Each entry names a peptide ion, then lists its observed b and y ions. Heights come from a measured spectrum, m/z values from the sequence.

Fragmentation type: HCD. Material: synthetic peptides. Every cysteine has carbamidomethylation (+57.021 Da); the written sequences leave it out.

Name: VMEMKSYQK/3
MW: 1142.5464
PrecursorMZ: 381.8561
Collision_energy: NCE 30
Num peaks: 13
147.11 57 y1
231.12 15 b2
275.17 21 y2
327.18 8 y5^2+
360.16 5 b3
392.70 27 y6^2+
438.23 28 y3
457.23 9 y7^2+
522.75 51 y8^2+
525.27 100 y4
653.36 68 y5
784.40 82 y6
913.44 43 y7

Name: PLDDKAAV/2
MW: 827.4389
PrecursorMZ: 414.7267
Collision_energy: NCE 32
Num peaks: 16
118.09 63 y1
189.12 48 y2
211.14 59 b2
260.16 6 y3
285.15 8 b5^2+
320.67 38 b6^2+
326.17 38 b3
356.19 34 b7^2+
388.26 39 y4
441.20 53 b4
503.28 35 y5
569.29 38 b5
618.31 100 y6
640.33 38 b6
711.37 14 b7
731.39 72 y7

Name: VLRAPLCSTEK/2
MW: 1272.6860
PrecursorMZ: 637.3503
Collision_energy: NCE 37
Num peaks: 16
147.11 100 y1
213.16 15 b2
276.16 28 y2
369.26 43 b3
377.20 28 y3
405.74 18 b7^2+
440.30 30 b4
464.24 26 y4
624.27 27 y5
650.43 83 b6
810.47 39 b7
834.40 21 y7
897.50 22 b8
905.44 12 y8
998.55 35 b9
1127.59 37 b10

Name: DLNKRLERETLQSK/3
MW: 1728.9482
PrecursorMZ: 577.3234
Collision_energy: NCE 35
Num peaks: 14
147.11 60 y1
229.12 10 b2
234.14 55 y2
431.24 10 y7^2+
513.30 10 b8^2+
577.82 25 b9^2+
627.36 10 b5
628.34 20 b10^2+
684.88 50 b11^2+
694.40 10 y11^2+
748.91 100 b12^2+
751.43 20 y12^2+
792.43 30 b13^2+
869.48 5 b7

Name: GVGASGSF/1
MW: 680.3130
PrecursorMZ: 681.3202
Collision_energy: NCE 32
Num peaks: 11
157.10 22 b2
166.09 32 y1
214.12 100 b3
253.12 60 y2
285.16 24 b4
310.14 12 y3
372.19 22 b5
397.17 30 y4
429.21 13 b6
516.24 12 b7
525.23 15 y6

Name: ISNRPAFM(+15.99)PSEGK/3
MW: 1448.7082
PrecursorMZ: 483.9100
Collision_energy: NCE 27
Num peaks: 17
201.12 5 b2
204.13 6 y2
259.13 3 y5^2+
333.18 2 y3
393.72 4 b7^2+
420.21 2 y4
467.23 7 b8^2+
471.27 1 b4
517.26 27 y5
568.28 2 y10^2+
625.30 28 y11^2+
639.36 3 b6
664.30 3 y6
668.82 100 y12^2+
786.43 7 b7
933.46 2 b8
979.46 1 y9

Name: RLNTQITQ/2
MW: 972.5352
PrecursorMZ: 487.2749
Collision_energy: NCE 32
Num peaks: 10
147.08 83 y1
248.12 72 y2
270.19 4 b2
307.17 6 b5^2+
384.24 11 b3
414.24 17 b7^2+
485.28 18 b4
613.34 100 b5
726.43 70 b6
827.47 40 b7

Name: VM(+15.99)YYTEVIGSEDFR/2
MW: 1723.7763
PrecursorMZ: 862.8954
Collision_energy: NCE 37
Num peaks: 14
175.12 17 y1
247.11 59 b2
322.19 100 y2
410.17 23 b3
437.21 6 y3
566.26 3 y4
653.29 4 y5
710.31 31 y6
823.39 27 y7
922.46 25 y8
1051.51 17 y9
1152.55 35 y10
1315.62 22 y11
1478.68 25 y12

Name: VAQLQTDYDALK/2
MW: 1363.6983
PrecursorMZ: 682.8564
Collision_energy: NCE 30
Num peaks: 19
147.11 16 y1
171.11 36 b2
260.20 10 y2
299.17 100 b3
331.23 17 y3
412.26 16 b4
446.26 13 y4
477.23 4 y8^2+
533.77 3 y9^2+
540.31 5 b5
597.80 6 y10^2+
609.32 29 y5
633.32 3 y11^2+
724.35 29 y6
825.40 94 y7
953.46 77 y8
1066.54 91 y9
1194.60 14 y10
1265.64 7 y11

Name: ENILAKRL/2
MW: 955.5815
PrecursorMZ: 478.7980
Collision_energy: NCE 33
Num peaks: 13
132.10 3 y1
244.09 51 b2
288.20 8 y2
300.71 8 y5^2+
357.18 11 b3
357.26 7 y6^2+
413.25 15 b7^2+
414.28 7 y7^2+
416.30 17 y3
487.34 88 y4
600.42 100 y5
713.50 28 y6
827.55 3 y7

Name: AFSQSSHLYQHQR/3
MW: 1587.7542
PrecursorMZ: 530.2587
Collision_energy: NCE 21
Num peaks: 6
219.11 15 b2
534.77 2 y8^2+
578.29 10 y9^2+
642.32 8 y10^2+
685.83 100 y11^2+
759.37 5 y12^2+

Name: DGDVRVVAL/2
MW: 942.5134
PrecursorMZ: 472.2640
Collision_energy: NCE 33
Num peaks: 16
132.10 100 y1
173.06 21 b2
203.14 68 y2
272.13 9 b5^2+
288.08 20 b3
321.66 7 b6^2+
371.20 3 b7^2+
387.15 2 b4
543.25 50 b5
557.38 24 y5
642.32 70 b6
656.45 31 y6
741.39 71 b7
771.47 20 y7
812.43 51 b8
828.49 3 y8

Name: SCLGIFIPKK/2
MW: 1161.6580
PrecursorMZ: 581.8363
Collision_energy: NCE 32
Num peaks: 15
147.11 15 y1
248.07 65 b2
275.21 8 y2
361.15 8 b3
372.26 100 y3
418.18 10 b4
485.34 11 y4
531.26 6 b5
538.32 5 y9^2+
632.41 22 y5
678.33 5 b6
745.50 7 y6
791.41 2 b7
802.52 65 y7
915.60 38 y8